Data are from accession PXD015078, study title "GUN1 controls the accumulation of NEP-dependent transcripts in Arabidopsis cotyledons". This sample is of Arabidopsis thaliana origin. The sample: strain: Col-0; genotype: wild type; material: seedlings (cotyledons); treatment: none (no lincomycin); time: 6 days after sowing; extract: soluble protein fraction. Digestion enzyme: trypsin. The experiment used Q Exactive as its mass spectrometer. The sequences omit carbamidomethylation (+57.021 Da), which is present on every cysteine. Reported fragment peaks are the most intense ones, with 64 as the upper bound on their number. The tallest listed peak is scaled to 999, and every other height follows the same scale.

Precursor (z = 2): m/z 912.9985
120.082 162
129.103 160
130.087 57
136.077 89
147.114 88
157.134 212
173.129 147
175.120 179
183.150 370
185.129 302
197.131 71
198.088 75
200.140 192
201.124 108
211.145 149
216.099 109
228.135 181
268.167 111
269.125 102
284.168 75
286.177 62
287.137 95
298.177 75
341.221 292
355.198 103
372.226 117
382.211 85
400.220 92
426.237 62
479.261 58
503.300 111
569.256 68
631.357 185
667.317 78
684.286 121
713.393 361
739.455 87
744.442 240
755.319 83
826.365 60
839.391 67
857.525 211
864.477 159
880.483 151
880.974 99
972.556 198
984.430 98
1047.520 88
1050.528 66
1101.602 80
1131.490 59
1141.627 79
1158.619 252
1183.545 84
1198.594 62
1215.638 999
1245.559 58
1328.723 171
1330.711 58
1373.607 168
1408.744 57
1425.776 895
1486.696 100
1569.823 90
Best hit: ALAGSPIGGEDILQNTIR
Estimated probability: 0.99
Next best: nothing close
Formula: C78H133N23O27
Intensity explained: 63%
Cleavages seen: 13 of 17
Observed mass: 1823.982 Da
Order taken from the database: A1-L2, G4-S5, N15-I17
Assignments:
157.134 a(2)
175.120 y(1)
183.150 int. PI-CO
185.129 b(2)
198.088 int. NT-H2O
211.145 int. PI
216.099 int. NT
228.135 int. IGG
268.167 int. PIG
298.177 int. SPI
355.198 int. GSPI
372.226 y(3)-NH3
382.211 b(5)-H2O
400.220 b(5)
479.261 b(6)-H2O
503.300 y(4)
569.256 int. PIGGED
631.357 y(5)
713.393 y(13)++
744.442 y(6)
857.525 y(7)
972.556 y(8)
1101.602 y(9)
1158.619 y(10)
1215.638 y(11)
1328.723 y(12)
1408.744 y(13)-NH3
1425.776 y(13)
1569.823 y(15)